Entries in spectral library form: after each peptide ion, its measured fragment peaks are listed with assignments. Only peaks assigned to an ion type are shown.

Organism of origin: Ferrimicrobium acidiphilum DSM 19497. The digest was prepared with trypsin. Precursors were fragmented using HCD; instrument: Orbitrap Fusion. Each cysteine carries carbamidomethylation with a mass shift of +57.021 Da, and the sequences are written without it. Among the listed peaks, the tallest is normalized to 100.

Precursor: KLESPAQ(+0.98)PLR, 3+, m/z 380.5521
141.103	1	PA-CO internal
158.092	2	y1-NH3
169.097	2	PA internal
175.119	29	y1
183.149	4	PL-CO internal
193.132	20	y3^2
201.087	2	AQ(+0.98) internal
211.144	3	PL internal
242.187	1	b2
256.129	2	SPA internal
271.176	4	y2-NH3
278.161	2	b5^2
288.203	14	y2
298.139	4	PAQ(+0.98) internal
330.166	1	LES internal
341.699	2	y6^2
353.220	2	b3-H2O
367.245	5	y3-H2O
368.230	7	y3-NH3
371.229	5	b3
385.170	4	ESPA internal
385.256	100	y3
430.265	2	a4
440.250	26	b4-H2O
458.261	55	b4
496.288	18	y4-H2O
514.299	25	y4
555.314	2	b5
585.335	12	y5
598.356	4	a6
608.340	6	b6-H2O
626.350	28	b6
755.389	2	b7
Match confidence: 99%

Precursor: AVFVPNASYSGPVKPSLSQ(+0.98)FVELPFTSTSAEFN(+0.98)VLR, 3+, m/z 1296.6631
171.112	3	b2
318.182	27	b3
387.272	4	y3
389.256	7	a4
417.250	9	b4
649.367	3	y5
699.385	3	b7
726.364	2	y13-H2O^2
735.371	13	y13^2
735.873	15	y13^2 isotope
778.410	3	y6
791.912	5	y14^2
849.449	6	y7
936.480	6	y8
949.487	2	b9
1037.531	10	y9
1089.080	3	b21^2
1124.565	11	y10
1153.596	7	b22^2
1154.098	11	b22^2 isotope
1210.136	5	b23^2
1210.640	8	b23^2 isotope
1225.612	9	y11
1289.664	3	b13
1372.681	6	y12
1417.741	3	b14
1451.724	3	y13-H2O
1469.733	100	y13
1582.820	10	y14
1711.862	9	y15
1727.863	3	y32-NH3^2
1736.373	15	y32^2
Match confidence: 90%